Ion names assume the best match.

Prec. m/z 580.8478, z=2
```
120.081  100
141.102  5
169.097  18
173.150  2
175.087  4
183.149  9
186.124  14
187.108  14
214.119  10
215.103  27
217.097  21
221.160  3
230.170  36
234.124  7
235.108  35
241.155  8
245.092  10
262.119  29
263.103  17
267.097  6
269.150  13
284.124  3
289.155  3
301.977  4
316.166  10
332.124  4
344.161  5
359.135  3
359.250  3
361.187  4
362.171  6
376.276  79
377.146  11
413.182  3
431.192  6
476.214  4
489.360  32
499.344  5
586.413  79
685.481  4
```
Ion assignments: y1 (376.276), y2 (489.360), y3 (586.413), y4 (685.481), b2 (215.103), b3 (362.171), b4 (476.214), y1-17 (359.250), b3-18 (344.161), a2 (187.108), internal NV-28 (186.124), internal NV (214.119), internal FN-28 (234.124), internal DF-28 (235.108), internal FN (262.119), internal DF (263.103), internal FNV (361.187), internal DFN (377.146), Imm-F (120.081), whole tag (230.170)
Leading candidate: VDFNVPIK[+229.1629] (confident, 99%)
PTMs: a TMT 6/10/11-plex tag on K8
Elemental formula: C52[13C]4H90N11[15N]O14
Calculated mass: 1159.6804 Da
Mass error: +0.6 ppm
Share of listed intensity explained: 79%
Bonds covered: 6 of 7
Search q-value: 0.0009
Precursor neutral mass: 1159.681 Da

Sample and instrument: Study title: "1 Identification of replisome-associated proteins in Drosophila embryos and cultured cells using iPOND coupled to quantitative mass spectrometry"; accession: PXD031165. Sample: Drosophila melanogaster. Protease for the digest: trypsin. The fragments were produced by HCD.